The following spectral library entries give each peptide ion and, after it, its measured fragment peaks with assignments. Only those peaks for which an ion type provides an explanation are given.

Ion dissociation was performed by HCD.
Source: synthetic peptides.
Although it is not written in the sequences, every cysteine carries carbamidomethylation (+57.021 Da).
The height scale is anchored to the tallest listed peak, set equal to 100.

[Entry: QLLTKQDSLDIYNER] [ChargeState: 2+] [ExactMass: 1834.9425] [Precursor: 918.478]
(175.119,11.8) [y1] (214.155,19.8) [a2] (224.139,10.5) [b2-H2O] (230.150,18.4) [TK internal] (242.150,29.7) [b2] (337.225,8.2) [b3-H2O] (338.207,8.2) [b3-NH3] (355.233,18.5) [b3]
(418.207,6.4) [y3] (439.255,11.2) [b4-NH3] (456.282,5.2) [b4] (566.368,6.3) [b5-H2O] (581.269,15.6) [y4] (690.841,16.6) [y11(2+)] (694.349,45.3) [y5] (741.366,17.1) [y12(2+)]
(797.908,9.4) [y13(2+)] (798.411,10.1) [y13(2+) M+1] (809.372,14.6) [y6] (854.456,9.0) [y14(2+)] (909.475,68.0) [precursor-H2O(2+)] (909.968,100.0) [precursor-NH3(2+)] (922.461,10.4) [y7] (1009.496,39.7) [y8]
(1124.521,53.5) [y9] (1235.554,23.3) [y10-NH3] (1252.578,68.8) [y10] (1380.675,34.7) [y11] (1481.723,38.7) [y12] (1594.798,13.3) [y13]
//
Confidence: 0.99

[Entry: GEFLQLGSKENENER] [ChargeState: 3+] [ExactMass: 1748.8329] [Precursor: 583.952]
(120.081,24.8) [imm F] (159.076,22.0) [a2] (187.071,26.9) [b2] (233.165,11.2) [FL-CO internal] (242.150,4.9) [LQ internal] (261.160,6.6) [FL internal] (334.139,29.0) [b3] (389.218,7.7) [FLQ internal]
(418.204,5.0) [y3] (419.227,4.3) [a4] (429.210,4.6) [b4-H2O] (447.223,6.9) [b4] (459.716,3.9) [y7(2+)] (503.233,7.5) [y8(2+)] (521.930,8.7) [y13(3+)] (523.230,3.1) [y9-NH3(2+)]
(531.744,56.0) [y9(2+)] (575.285,3.3) [b5] (577.948,8.8) [precursor-H2O(3+)] (579.777,3.7) [y10-NH3(2+)] (588.286,59.1) [y10(2+)] (643.310,17.4) [y11-H2O(2+)] (643.804,48.6) [y11-NH3(2+)] (652.315,67.2) [y11(2+)]
(661.287,6.9) [y5] (688.362,3.8) [b6] (700.344,3.5) [y12-NH3(2+)] (708.857,66.9) [y12(2+)] (773.879,10.5) [y13-NH3(2+)] (782.392,100.0) [y13(2+)] (790.334,7.0) [y6] (1062.481,5.4) [y9]
//
Confidence: 0.99